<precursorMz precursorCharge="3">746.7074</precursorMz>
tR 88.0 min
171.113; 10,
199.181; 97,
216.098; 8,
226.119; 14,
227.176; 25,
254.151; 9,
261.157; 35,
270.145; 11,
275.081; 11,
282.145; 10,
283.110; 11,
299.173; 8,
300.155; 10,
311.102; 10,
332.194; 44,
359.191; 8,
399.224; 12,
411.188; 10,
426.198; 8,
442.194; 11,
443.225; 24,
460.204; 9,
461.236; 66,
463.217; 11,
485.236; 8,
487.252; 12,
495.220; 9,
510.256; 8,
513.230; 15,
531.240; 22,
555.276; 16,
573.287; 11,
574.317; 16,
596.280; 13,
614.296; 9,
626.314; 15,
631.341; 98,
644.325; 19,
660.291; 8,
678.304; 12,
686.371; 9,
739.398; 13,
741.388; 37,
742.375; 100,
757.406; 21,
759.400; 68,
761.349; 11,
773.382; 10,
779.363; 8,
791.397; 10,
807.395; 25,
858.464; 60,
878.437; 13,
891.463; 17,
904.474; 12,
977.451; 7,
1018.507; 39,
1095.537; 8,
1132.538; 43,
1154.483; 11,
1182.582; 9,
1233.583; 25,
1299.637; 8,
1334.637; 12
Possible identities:
#1 LIGDSSLAFTTNC[Carbamidomethyl]VQGIEANK [near certain]
Modified residues: carbamidomethylation on C13
Chemical formula: C95H156N26O34S
Theoretical neutral mass: 2237.0998 Da
Precursor mass error: +0.3 ppm
Bond coverage: 16 of 20
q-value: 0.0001
From protein: Fumarase C C-terminal domain-containing protein (g.31437, A0A1B6FWX4)
Neutral mass: 2237.100 Da
Stretches of unproven order: G3-D4, N20-K21
Peak annotations:
y_7-NH3+	742.375
y_6+	631.341
a_2+	199.181
y_7+	759.400
y_4+	461.236
y_8+	858.464
y_3+	332.194
y_10+	1132.538
y_9+	1018.507
y_7-H2O+	741.388
y_2+	261.157
y_11+	1233.583
b_2+	227.176
y_4-H2O+	443.225
b_8+	757.406
y_5+	574.317
b_6-H2O+	555.276
b_8-H2O+	739.398
b_9+	904.474
b_4+	399.224
y_12+	1334.637
internal NC[Carbamidomethyl]	275.081
b_6+	573.287
internal IG	171.113
internal GIE	300.155
internal GIE-H2O	282.145
b_7+	686.371
internal SSLA	359.191
internal TN	216.098
internal QGI	299.173

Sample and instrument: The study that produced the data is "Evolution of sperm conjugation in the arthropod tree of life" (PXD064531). The sample: organism: Cuerna striata; material: spermatostyles (pooled from several males); extract: SDS-PAGE gel slice, in-gel tryptic digest; fraction: gel slice 3. The protein sample was treated with trypsin for digestion. The experiment used Orbitrap Fusion Lumos as its mass spectrometer.